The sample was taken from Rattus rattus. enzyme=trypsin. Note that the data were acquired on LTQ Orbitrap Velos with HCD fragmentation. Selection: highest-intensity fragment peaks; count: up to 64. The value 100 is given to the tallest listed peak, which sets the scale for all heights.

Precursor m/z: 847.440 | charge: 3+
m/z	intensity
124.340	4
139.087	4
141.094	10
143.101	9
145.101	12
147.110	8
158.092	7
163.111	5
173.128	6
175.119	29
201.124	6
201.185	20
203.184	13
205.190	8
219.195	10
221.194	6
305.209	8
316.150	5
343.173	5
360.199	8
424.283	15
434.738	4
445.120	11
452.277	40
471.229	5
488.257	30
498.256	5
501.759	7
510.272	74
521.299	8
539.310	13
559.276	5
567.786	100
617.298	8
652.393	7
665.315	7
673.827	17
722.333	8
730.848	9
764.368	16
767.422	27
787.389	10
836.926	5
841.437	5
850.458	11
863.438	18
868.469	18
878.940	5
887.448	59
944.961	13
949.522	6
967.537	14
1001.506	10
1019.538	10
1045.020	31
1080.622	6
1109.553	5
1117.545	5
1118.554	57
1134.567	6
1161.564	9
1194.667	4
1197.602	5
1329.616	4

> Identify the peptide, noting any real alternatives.
[+304.2054]-FSLDTVINPDDRVFEQGGAR - 0.99

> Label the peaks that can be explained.
158.092 -> y1-NH3 | 173.128 -> int SL-CO | 175.119 -> y1 | 201.124 -> int SL | 305.209 -> tag ion | 316.150 -> int SLD | 343.173 -> y4-NH3 | 360.199 -> y4 | 424.283 -> a1 | 452.277 -> b1 | 471.229 -> y5-NH3 | 488.257 -> y5 | 501.759 -> y9-NH3²⁺ | 510.272 -> y9²⁺ | 521.299 -> b2-H2O | 539.310 -> b2 | 559.276 -> y10-NH3²⁺ | 567.786 -> y10²⁺ | 617.298 -> y6 | 652.393 -> b3 | 665.315 -> y12-NH3²⁺ | 673.827 -> y12²⁺ | 722.333 -> y13-NH3²⁺ | 730.848 -> y13²⁺ | 764.368 -> y7 | 767.422 -> b4 | 787.389 -> y14²⁺ | 836.926 -> y15²⁺ | 841.437 -> parent-H2O³⁺ | 850.458 -> b5-H2O | 863.438 -> y8 | 868.469 -> b5 | 878.940 -> y16-NH3²⁺ | 887.448 -> y16²⁺ | 944.961 -> y17²⁺ | 949.522 -> b6-H2O | 967.537 -> b6 | 1001.506 -> y18²⁺ | 1019.538 -> y9 | 1045.020 -> y19²⁺ | 1080.622 -> b7 | 1117.545 -> y10-NH3 | 1134.567 -> y10 | 1194.667 -> b8 | 1329.616 -> y12-NH3